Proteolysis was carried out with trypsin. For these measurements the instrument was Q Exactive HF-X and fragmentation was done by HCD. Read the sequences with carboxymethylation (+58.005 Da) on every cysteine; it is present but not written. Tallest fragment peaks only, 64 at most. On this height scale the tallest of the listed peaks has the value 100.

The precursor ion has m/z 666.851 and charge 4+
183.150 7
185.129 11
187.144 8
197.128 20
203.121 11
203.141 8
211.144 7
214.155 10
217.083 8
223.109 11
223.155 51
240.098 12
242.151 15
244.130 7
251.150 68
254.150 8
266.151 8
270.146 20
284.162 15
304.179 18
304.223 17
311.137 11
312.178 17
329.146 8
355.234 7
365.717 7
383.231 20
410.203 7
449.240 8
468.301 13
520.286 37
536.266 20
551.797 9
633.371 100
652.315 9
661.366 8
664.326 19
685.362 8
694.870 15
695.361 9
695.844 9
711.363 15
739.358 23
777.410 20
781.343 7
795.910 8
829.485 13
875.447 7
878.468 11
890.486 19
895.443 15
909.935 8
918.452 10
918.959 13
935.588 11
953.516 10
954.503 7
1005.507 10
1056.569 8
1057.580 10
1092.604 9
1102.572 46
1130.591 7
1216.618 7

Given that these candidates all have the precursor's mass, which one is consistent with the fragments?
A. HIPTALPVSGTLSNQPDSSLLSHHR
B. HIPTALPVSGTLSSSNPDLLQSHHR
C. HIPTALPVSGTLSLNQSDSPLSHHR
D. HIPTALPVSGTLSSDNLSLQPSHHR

Final answer: B, HIPTALPVSGTLSSSNPDLLQSHHR. Ion matches (b and y): 13 for A, 19 for B, 12 for C and 12 for D.

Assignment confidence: 99%
Annotated peaks:
  312.178 y2
  449.240 y3
  536.266 y4
  664.326 y5
  777.410 y6
  890.486 y7
  1005.507 y8
  1102.572 y9
  551.797 y9 2+
  1216.618 y10
  695.844 y12 2+
  739.358 y13 2+
  795.910 y14 2+
  918.452 y17 2+
  251.150 b2
  520.286 b5
  633.371 b6
  365.717 b7 2+
  829.485 b8
  909.935 y17-NH3 2+
  1056.569 b11-H2O
  223.155 a2
  183.150 IP-CO internal
  185.129 AL internal
  197.128 PV internal
  211.144 IP internal
  214.155 LQ-CO internal
  242.151 LQ internal
  244.130 VSG internal
  266.151 PVS-H2O internal
  270.146 PTA internal
  284.162 PVS internal
  355.234 LLQ internal
  383.231 IPTA internal
  918.959 y17 2+ iso1
  1057.580 b11-H2O iso1